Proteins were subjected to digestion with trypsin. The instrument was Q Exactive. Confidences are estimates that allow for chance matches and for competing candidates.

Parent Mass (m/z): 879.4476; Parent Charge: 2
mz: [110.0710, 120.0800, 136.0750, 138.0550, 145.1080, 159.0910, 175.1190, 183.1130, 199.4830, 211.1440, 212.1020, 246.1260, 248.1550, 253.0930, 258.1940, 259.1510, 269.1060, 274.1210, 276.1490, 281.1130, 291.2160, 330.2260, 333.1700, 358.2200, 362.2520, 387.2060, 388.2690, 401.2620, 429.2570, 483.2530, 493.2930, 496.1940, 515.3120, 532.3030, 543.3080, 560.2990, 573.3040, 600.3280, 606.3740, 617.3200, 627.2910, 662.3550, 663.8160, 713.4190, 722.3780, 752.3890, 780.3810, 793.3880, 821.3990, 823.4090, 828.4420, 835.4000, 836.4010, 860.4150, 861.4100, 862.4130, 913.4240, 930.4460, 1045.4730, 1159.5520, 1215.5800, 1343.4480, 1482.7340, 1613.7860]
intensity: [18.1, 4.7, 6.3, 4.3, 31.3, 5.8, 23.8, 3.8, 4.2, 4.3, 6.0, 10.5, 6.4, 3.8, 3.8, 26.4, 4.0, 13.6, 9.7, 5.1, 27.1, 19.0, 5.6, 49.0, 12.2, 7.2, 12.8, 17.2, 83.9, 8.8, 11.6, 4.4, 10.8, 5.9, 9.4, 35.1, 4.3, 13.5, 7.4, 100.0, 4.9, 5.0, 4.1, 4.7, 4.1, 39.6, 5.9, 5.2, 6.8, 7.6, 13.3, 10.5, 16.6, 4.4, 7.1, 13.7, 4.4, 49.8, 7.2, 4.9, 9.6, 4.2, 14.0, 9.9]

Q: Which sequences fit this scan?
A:
1) [iTRAQ4plex]-MGPLGLDHMASSIER (90%)

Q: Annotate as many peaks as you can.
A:
175.1190 → y1
793.3880 → y7
930.4460 → y8
1045.4730 → y9
1215.5800 → y11
1482.7340 → y14
276.1490 → b1
333.1700 → b2
543.3080 → b4
600.3280 → b5
713.4190 → b6
828.4420 → b7
483.2530 → b8++
573.3040 → y5-H2O
913.4240 → y8-NH3
248.1550 → a1
515.3120 → a4
110.0710 → imm H
145.1080 → whole tag